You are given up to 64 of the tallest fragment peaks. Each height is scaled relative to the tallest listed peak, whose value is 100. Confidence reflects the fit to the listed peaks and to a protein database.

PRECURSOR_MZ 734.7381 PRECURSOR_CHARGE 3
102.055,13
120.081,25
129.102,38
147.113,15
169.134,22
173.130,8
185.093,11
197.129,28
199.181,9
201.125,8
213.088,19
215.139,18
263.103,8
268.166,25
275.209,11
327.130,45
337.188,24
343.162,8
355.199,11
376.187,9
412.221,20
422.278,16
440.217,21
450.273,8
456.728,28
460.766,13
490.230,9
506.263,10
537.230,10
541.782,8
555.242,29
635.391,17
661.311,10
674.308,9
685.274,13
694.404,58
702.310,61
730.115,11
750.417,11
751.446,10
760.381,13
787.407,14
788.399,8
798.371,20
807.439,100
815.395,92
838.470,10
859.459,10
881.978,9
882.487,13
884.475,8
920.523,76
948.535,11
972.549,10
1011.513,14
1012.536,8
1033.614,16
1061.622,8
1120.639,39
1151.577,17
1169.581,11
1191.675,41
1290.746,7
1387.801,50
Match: PDNIDFIPVASLLGDNVFKK (99%)
PTMs: none
Monoisotopic mass: 2201.1732 Da
Intensity explained: 78%
Backbone bonds with an ion: 17 of 19
Source protein: Elongation factor 1-alpha (tuf, Q6LXI1)
Residues: 180-199
Cleavage: one end was not made by the enzyme
Residues the ladder does not order: P1-D2, N16-V17
Annotated peaks:
102.055,13 "n/a"
120.081,25 "immonium F"
129.102,38 "y1-H2O"
147.113,15 "y1"
169.134,22 "int. PV-CO"
173.130,8 "int. SL-CO"
185.093,11 "a2"
197.129,28 "int. PV"
199.181,9 "n/a"
201.125,8 "int. SL"
213.088,19 "b2"
215.139,18 "n/a"
263.103,8 "int. DF"
268.166,25 "int. PVA"
275.209,11 "y2"
327.130,45 "b3"
337.188,24 "n/a"
343.162,8 "int. DNI"
355.199,11 "int. PVAS"
376.187,9 "int. IDF"
412.221,20 "a4"
422.278,16 "y3"
440.217,21 "b4"
450.273,8 "n/a"
456.728,28 "n/a"
460.766,13 "y8^2"
490.230,9 "int. NIDF"
506.263,10 "n/a"
537.230,10 "b5-H2O"
541.782,8 "n/a"
555.242,29 "b5"
635.391,17 "y5"
661.311,10 "n/a"
674.308,9 "n/a"
685.274,13 "n/a"
694.404,58 "y13^2"
702.310,61 "b6"
730.115,11 "n/a"
750.417,11 "y6"
751.446,10 "n/a"
760.381,13 "n/a"
787.407,14 "n/a"
788.399,8 "n/a"
798.371,20 "b7-NH3"
807.439,100 "y7"
815.395,92 "b7"
838.470,10 "n/a"
859.459,10 "n/a"
881.978,9 "n/a"
882.487,13 "n/a"
884.475,8 "n/a"
920.523,76 "y8"
948.535,11 "n/a"
972.549,10 "n/a"
1011.513,14 "b9"
1012.536,8 "n/a"
1033.614,16 "y9"
1061.622,8 "n/a"
1120.639,39 "y10"
1151.577,17 "b11-H2O"
1169.581,11 "b11"
1191.675,41 "y11"
1290.746,7 "y12"
1387.801,50 "y13"

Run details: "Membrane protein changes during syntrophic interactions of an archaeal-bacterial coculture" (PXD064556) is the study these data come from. The study's record names Nitratidesulfovibrio vulgaris str. Hildenborough and Methanococcus maripaludis S2. Recorded for this sample: treatment: monoculture; material: whole cells; medium: CCMA medium, anaerobic, 37 °C; time: stationary phase. For digestion, trypsin was used. MS instrument: Orbitrap Exploris 480 | fragmentation: HCD.